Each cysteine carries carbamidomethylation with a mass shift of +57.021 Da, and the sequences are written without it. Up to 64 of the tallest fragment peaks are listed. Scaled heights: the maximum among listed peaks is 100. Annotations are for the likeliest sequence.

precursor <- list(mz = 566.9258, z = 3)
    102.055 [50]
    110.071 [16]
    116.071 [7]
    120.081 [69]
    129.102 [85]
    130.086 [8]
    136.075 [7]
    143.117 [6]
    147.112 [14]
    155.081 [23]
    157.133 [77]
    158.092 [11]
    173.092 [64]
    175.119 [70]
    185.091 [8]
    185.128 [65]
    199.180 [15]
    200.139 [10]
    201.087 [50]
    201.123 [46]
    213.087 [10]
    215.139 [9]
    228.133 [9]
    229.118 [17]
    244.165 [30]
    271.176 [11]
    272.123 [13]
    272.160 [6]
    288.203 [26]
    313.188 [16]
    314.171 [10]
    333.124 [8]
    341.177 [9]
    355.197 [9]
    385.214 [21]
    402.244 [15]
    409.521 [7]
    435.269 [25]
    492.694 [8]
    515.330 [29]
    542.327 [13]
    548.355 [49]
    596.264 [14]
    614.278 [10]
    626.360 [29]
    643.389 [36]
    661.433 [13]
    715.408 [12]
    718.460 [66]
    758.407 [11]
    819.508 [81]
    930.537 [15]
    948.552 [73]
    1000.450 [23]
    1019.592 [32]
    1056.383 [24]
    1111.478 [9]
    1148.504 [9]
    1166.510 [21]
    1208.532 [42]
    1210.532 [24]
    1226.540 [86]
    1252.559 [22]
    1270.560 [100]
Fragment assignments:
175.119  y1
120.081  Imm-F
173.092  a2
201.087  b2
102.055  Imm-E
643.389  y5
515.330  y4
626.360  y5-NH3
288.203  y2
1056.383  b9
1252.559  y10-H2O
402.244  y3
271.176  y2-NH3
158.092  y1-NH3
314.171  b3
Peptide call: AEIDPETFDQLNIR plus a calcium ion in place of two protons (+37.947 Da), site not determined
P(correct): 0.90
Could also be: n/a
Observed mass: 1697.756 Da

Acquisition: Cleavage enzyme: trypsin. The experiment used Q Exactive as its mass spectrometer.